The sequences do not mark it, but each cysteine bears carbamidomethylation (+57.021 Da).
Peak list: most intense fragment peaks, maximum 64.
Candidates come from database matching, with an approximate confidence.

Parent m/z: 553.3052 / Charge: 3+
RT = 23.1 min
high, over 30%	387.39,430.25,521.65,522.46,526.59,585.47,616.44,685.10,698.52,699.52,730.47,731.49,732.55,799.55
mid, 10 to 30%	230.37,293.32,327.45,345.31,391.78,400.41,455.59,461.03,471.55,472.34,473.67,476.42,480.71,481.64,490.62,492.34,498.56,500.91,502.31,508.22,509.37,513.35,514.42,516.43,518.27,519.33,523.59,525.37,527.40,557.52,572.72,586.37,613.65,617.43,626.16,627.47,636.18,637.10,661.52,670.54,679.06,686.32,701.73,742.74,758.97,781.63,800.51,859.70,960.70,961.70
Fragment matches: y3 = 387.39, y4 = 502.31, y5 = 616.44, y6 = 731.49, y7^2+ = 430.25, y8 = 960.70, b6 = 585.47, b6^2+ = 293.32, b7 = 698.52, b8 = 799.55, b10^2+ = 521.65, b14^2+ = 742.74, b12-H2O^2+ = 627.47, b4 or b8^2+ = 400.41, b6 M+1 = 586.37, y5 M+1 = 617.43, b7 M+1 = 699.52, y6 M+1 = 732.55, b8 M+1 = 800.51, y8 M+1 = 961.70
ID: TRAANAITKN[Deamidated]NDLVR [85%]; TRAANAITKNN[Deamidated]DLVR [10%]
PTMs: deamidation on N10 | Error: +1.8 ppm | Intensity explained: 46% | Bond coverage: 8 of 14 | Source protein: Tropomodulin-3 (Tmod3, Q9JHJ0) | Position in protein: 329-343 | Protein's organism: Mus musculus | Order not fixed by the main ion series: T1-A6, L13-V14

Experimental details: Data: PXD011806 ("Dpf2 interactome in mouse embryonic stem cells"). The sample derives from Mus musculus. Recorded for this sample: strain: E14; material: embryonic stem cells; extract: formaldehyde cross-linked FLAG affinity purification eluate, all gel bands. Digest: trypsin. For these measurements the instrument was LTQ Orbitrap Velos and fragmentation was done by CID. Expect fragment mass errors of up to 0.5 m/z.